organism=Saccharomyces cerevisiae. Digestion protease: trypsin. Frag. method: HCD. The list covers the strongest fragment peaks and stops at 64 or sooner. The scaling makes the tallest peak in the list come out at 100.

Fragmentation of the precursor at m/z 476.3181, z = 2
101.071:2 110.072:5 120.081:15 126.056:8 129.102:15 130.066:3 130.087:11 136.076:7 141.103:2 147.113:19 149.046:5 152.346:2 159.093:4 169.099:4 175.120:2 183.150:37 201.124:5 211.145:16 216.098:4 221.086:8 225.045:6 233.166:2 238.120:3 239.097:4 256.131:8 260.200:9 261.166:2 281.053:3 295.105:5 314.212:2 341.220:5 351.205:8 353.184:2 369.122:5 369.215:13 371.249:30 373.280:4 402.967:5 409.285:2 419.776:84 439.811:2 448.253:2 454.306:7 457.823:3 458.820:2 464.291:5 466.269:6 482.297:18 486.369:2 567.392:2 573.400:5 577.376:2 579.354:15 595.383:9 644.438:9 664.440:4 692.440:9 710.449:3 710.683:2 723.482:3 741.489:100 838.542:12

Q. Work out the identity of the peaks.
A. 741.49 y7 | 419.78 y8++ | 183.15 a2 | 371.25 y7++ | 147.11 y1 | 482.30 internal-PASLL | 211.15 b2 | 129.10 y1-H2O | 579.35 b6 | 369.22 internal-PASL | 838.54 y8 | 130.09 y1-NH3 | 644.44 y6 | 595.38 internal-PASLLL | 260.20 y2 | 692.44 b7 | 256.13 internal-PAS | 466.27 b5 | 573.40 y5 | 201.12 internal-SL | 664.44 a7 | 169.10 internal-PA | 373.28 y3 | 723.48 y7-H2O | 238.12 internal-PAS-H2O | 448.25 b5-H2O | 141.10 internal-PA-CO | 486.37 y4 | 353.18 internal-PPAS | 314.21 y6-NH3++

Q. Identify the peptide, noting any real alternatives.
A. IPPASLLLK - near certain

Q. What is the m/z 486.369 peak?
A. The ion at m/z 486.369 is y4, corresponding to the last 4 residues (LLLK), charge 1+.